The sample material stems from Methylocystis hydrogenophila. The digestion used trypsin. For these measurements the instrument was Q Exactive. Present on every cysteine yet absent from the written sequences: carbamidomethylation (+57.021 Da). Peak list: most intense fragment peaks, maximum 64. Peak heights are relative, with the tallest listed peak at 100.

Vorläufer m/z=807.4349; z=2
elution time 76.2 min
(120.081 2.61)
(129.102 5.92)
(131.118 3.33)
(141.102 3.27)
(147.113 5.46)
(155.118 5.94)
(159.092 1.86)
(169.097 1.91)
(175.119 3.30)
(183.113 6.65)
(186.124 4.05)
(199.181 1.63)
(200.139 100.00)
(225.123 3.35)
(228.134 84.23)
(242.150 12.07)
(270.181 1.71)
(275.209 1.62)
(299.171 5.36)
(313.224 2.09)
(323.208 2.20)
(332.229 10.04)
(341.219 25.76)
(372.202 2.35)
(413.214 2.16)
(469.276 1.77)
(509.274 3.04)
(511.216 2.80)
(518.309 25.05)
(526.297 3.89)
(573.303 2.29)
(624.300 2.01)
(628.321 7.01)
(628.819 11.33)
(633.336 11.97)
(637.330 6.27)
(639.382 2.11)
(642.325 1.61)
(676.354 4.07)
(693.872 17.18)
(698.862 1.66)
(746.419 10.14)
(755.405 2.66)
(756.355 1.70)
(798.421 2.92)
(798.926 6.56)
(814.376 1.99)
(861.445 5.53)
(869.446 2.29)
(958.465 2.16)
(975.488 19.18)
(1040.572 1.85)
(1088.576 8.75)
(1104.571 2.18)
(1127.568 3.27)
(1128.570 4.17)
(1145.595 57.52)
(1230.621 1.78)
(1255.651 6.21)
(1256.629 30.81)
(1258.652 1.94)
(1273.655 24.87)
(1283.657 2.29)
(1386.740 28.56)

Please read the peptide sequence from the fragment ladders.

Taking the precursor at m/z 807.4349 with its charge of 2+, we get a neutral mass of 1612.855 Da.

y ladder, read from the C-terminal end, beginning with water plus a proton (19.018):
y1 147.113: +128.095 = K
y2 275.209: +128.096 = K
y3 332.229: +57.020 = G
y4 518.309: +186.080 = W
y5 633.336: +115.027 = D
y6 746.419: +113.083 = L/I
y7 861.445: +115.026 = D
y8 975.488: +114.043 = N
y9 1088.576: +113.088 = L/I
y10 1145.595: +57.019 = G
y11 1273.655: +128.060 = Q
y12 1386.740: +113.085 = L/I
Going from the last y ion to the whole peptide (MH+): 227.12 = possibly A + R, or L/I + N, or Q + V

b fragments, read from the N-terminus, starting with one proton (1.007):
b2 228.134: +227.127 = possibly A + R, or L/I + N, or Q + V
b3 341.219: +113.085 = L/I
b4 469.276: +128.057 = Q
b5 526.297: +57.021 = G
b6 639.382: +113.085 = L/I

These steps get as far as [227.127 Da]LQGLNDLDWGKK, leaving the gaps open. L stands for leucine or isoleucine, which have the same mass.

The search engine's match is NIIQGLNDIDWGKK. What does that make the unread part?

227.127 Da is NI, whose residues add up to 227.127.
Calculated mass 1612.857 Da; observed 1612.855 Da.

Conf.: confident
What each peak is:
147.113	y1
275.209	y2
332.229	y3
518.309	y4
633.336	y5
746.419	y6
861.445	y7
975.488	y8
1088.576	y9
1145.595	y10
573.303	y10++
1273.655	y11
637.330	y11++
1386.740	y12
693.872	y12++
228.134	b2
341.219	b3
469.276	b4
526.297	b5
639.382	b6
129.102	y1-H2O
958.465	y8-NH3
1128.570	y10-NH3
1255.651	y11-H2O
1256.629	y11-NH3
628.321	y11-H2O++
628.819	y11-NH3++
323.208	b3-H2O
509.274	b5-NH3
200.139	a2
313.224	a3
798.926	prec-NH3++
186.124	int(GK)
242.150	int(IQ)
299.171	int(IQG)
372.202	int(WGK)
413.214	int(QGLN)
159.092	W immonium